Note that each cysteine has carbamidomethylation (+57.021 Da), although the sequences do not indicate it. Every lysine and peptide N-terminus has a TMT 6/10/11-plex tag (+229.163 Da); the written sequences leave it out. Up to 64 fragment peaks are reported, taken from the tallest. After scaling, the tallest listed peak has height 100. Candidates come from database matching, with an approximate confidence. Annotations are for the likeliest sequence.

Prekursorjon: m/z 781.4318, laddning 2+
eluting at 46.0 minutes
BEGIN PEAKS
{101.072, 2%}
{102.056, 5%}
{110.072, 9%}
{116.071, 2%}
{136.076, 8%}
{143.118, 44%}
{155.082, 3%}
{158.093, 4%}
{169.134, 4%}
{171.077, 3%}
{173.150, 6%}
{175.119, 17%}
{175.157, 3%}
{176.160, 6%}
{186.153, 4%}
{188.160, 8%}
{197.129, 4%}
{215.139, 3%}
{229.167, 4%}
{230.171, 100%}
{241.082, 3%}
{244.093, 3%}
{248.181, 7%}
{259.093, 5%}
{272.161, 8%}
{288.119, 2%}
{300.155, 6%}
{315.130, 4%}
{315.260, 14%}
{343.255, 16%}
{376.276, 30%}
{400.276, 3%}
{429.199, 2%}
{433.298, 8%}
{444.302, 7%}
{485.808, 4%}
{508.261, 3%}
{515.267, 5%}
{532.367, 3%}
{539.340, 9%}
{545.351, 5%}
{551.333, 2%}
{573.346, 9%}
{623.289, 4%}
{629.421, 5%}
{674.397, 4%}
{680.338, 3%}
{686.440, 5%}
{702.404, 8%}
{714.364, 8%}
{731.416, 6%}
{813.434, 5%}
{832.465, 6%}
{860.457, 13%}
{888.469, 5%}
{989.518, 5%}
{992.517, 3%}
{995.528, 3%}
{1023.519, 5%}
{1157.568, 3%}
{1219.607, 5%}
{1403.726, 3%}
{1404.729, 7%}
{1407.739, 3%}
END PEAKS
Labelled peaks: 376.276 y_1+ +K, 539.340 y_2+ +Y, 702.404 y_3+ +Y, 888.469 y_5+ +GE, 989.518 y_6+ +T, 1219.607 y_8+ +TE, 343.255 b_1+ +L, 444.302 b_2+ +T, 573.346 b_3+ +E, 674.397 b_4+ +T, 731.416 b_5+ +G, 860.457 b_6+ +E, 1023.519 b_7+ +Y, 813.434 y_4-H2O+, 315.260 a_1+, 545.351 a_3+, 832.465 a_6+, 995.528 a_7+, 288.119 int(ETG), 102.056 imm. E, 136.076 imm. Y, 230.171 whole tag
Candidates, best first: {"LTETGEYYK": 0.99}
PTMs: only the fixed ones
Mass error: +3.2 ppm
Matched intensity: 53%
Bonds covered: 8 of 8
Taxon: Mus musculus
Peptide ends: one end was not made by the enzyme
Order taken from the database: none

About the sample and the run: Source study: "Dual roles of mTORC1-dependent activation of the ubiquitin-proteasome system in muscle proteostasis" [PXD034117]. Sample source (organism): Mus musculus. Sample conditions: material: skeletal muscle. The digestion used trypsin. The spectra were recorded on Q Exactive HF.